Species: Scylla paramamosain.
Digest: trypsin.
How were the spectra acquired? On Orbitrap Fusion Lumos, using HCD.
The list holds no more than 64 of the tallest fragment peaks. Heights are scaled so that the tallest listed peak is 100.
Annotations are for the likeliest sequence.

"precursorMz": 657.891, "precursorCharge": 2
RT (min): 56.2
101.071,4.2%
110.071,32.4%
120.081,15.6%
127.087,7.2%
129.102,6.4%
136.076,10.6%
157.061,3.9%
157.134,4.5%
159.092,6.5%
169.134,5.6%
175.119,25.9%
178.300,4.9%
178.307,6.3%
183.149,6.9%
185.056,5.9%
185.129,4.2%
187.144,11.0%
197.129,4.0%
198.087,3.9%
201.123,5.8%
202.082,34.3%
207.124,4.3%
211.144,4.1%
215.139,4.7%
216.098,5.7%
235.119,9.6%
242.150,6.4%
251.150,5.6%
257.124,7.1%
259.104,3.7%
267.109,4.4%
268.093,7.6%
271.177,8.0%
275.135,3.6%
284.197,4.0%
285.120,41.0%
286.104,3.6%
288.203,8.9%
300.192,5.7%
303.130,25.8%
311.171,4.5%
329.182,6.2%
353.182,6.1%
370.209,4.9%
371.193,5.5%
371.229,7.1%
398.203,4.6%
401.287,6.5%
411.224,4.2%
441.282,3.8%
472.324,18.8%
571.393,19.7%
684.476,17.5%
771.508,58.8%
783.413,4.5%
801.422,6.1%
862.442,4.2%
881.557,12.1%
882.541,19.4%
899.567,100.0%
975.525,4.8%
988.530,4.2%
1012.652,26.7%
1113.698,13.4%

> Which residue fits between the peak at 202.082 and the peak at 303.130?
A difference of 101.048 is observed; it matches threonine (T), residue mass 101.048.

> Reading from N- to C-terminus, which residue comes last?
R, arginine.

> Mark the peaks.
y1+ +R 175.119
y2+ +L 288.203
y3+ +I 401.287
y4+ +A 472.324
y5+ +V 571.393
y6+ +L 684.476
y7+ +S 771.508
y8+ +Q 899.567
y9+ +I 1012.652
y10+ +T 1113.698
b2+ +SN 202.082
b3+ +T 303.130
y2-NH3+ 271.177
y8-H2O+ 881.557
y8-NH3+ 882.541
y8-H2O++ 441.282
b2-NH3+ 185.056
b3-H2O+ 285.120
b3-NH3+ 286.104
b4-H2O+ 398.203
a3+ 275.135
int. AI-CO 157.134
int. AI 185.129
int. TI-CO 187.144
int. TI-H2O 197.129
int. NT-H2O 198.087
int. SL 201.123
int. TI 215.139
int. NT 216.098
int. IQ 242.150
int. LVA 284.197
int. SLV 300.192
int. NTI-H2O 311.171
int. NTI 329.182
int. SLVA 371.229
imm(Q) 101.071

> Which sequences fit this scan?
#1 SNTIQSLVAILR (0.99)

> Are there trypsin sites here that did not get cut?
None were missed.

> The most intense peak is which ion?
m/z 899.567 represents y8+, namely the last 8 residues (QSLVAILR), charge 1+.